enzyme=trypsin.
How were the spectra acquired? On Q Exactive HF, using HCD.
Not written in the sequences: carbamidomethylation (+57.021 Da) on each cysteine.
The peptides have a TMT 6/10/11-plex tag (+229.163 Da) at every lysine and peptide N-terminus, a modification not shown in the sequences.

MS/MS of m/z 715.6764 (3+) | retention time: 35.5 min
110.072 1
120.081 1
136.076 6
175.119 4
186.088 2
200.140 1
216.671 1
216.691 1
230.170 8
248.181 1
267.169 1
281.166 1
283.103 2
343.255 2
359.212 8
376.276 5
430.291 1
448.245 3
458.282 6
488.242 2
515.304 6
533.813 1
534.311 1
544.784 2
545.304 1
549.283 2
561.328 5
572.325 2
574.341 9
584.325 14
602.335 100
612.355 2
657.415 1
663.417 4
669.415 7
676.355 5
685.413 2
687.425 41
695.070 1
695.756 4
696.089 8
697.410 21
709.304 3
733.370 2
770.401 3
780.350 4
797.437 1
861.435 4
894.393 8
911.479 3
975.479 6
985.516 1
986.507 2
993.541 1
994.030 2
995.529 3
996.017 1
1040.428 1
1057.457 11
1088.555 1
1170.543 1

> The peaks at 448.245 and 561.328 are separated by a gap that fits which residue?
Measured gap 113.083 versus residue mass 113.084: a match to leucine or isoleucine (L/I).

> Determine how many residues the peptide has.
16 residues long.

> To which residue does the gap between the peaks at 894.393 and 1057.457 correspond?
The spacing comes out at 163.064. That corresponds to tyrosine (Y), residue mass 163.063.

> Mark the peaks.
y1 +R	175.119
y4 +CTL	549.283
y6 +AC	780.350
y7 +N	894.393
y8 +Y	1057.457
y9 +I	1170.543
b2 +M[Oxidation]A	448.245
b3 +L	561.328
b4 +D	676.355
b5 +G	733.370
b6 +Q	861.435
b7 +N	975.479
b8 +I	1088.555
y8-NH3	1040.428
b4-CH4SO	612.355
b6-CH4SO	797.437
b7-CH4SO	911.479
immonium Y	136.076
tag ion	230.170

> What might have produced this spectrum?
M[Oxidation]ALDGQNIYNACCTLR 99%

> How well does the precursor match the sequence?
Using the theoretical m/z of 715.6745, one obtains an error of +2.7 ppm.

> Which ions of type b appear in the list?
b2, b3, b4, b5, b6, b7 and b8.

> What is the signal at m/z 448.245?
It is b2 at m/z 448.245: the first 2 residues (MA), charge 1+.

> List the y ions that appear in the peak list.
y1, y4, y6, y7, y8 and y9.